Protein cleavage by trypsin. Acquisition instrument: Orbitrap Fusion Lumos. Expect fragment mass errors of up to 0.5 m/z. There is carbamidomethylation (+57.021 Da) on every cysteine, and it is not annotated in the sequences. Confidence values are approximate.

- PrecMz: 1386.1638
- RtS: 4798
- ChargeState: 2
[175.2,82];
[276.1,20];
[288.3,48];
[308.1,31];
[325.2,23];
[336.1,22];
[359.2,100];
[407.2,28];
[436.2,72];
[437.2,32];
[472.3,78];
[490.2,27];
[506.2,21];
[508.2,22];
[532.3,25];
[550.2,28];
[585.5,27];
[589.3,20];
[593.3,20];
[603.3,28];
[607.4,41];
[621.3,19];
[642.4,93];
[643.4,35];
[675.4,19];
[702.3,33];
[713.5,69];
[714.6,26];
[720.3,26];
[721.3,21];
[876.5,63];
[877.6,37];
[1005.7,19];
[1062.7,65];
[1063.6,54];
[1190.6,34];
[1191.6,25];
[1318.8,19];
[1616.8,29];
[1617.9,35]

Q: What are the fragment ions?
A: {"175.2": "y1", "288.3": "y2", "359.2": "y3", "407.2": "a4", "472.3": "y4", "532.3": "b5-H2O", "550.2": "b5", "585.5": "y5", "593.3": "a6", "603.3": "b6-H2O", "621.3": "b6", "642.4": "y6", "643.4": "y6 iso1", "702.3": "b7-H2O", "713.5": "y7", "714.6": "y7 iso1", "720.3": "b7", "876.5": "y8", "877.6": "y8 iso1", "1005.7": "y9", "1062.7": "y10", "1063.6": "y10 iso1", "1190.6": "y11", "1191.6": "y11 iso1", "1318.8": "y13", "1616.8": "y16", "1617.9": "y16 iso1"}

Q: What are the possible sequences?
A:
#1 LTGYDAVCM[+15.9949]QPNSGAQGEYAGLLAIR	confident